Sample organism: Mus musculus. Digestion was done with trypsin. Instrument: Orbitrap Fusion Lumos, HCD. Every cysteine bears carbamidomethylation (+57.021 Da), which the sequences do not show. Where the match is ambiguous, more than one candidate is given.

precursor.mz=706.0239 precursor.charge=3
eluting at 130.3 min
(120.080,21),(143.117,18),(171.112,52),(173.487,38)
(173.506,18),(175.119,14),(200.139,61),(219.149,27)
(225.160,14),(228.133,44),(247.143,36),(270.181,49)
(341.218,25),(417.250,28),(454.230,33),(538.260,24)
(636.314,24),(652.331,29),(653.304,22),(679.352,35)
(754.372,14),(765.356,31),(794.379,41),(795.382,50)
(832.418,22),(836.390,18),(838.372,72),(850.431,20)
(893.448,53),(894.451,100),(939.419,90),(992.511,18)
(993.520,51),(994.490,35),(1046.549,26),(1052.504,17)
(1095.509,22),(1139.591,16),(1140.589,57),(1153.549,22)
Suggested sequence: PAGIDPTPTLTLTGQDEFSR
Certainty: 0.90
Precursor mass error: +0.7 ppm
Cleavages seen: 9 of 19
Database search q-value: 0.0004
Source protein: Integrin alpha-5 (Itga5, P11688)
Residues: 375-394
Species: Mus musculus
Precursor neutral mass: 2115.050 Da
Order taken from the database: P1-D5, P6-T7, P8-T9, G14-D16, E17-S19
Peak annotations: {"120.080": "imm. F", "175.119": "y1+", "454.230": "b5+", "538.260": "y4+", "652.331": "b7+", "832.418": "b9-H2O+", "838.372": "y7+", "850.431": "b9+", "939.419": "y8+", "1046.549": "b11-H2O+", "1052.504": "y9+", "1153.549": "y10+"}